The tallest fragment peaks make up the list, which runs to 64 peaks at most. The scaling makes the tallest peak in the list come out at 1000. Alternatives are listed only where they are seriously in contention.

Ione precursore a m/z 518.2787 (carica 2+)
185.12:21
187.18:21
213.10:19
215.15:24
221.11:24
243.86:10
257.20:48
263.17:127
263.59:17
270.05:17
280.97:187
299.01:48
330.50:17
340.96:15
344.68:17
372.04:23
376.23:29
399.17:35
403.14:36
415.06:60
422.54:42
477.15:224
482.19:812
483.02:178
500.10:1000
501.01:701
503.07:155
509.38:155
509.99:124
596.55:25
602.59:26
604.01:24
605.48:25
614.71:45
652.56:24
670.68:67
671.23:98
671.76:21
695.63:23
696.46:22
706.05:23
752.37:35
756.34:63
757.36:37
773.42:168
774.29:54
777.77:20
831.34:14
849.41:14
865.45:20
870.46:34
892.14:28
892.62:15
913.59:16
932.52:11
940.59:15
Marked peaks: 376.23 y3 +IPF, 752.37 y6 +FDN, 865.45 y7 +I, 773.42 b7, 870.46 b8 +P
Top hit: GLIFDNIPF
Assignment confidence: 90%
Error: -0.8 ppm | Bond coverage: 5 of 8 | Organism: Saccharomyces cerevisiae | Neutral mass: 1034.543 Da

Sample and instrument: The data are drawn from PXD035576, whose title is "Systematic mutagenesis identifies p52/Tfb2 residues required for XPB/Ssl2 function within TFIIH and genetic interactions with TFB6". Source species: Saccharomyces cerevisiae. Experimental condition: material: Rad3-protein A immunoprecipitate (TFIIH) from whole-cell extract; medium: CSM minus leucine; extract: IgG pull-down, TEV elution, trypsin digest. The digestion used trypsin. The mass spectrometer was Orbitrap Eclipse. Fragments with a clear isotope pattern were recalculated as singly charged ions.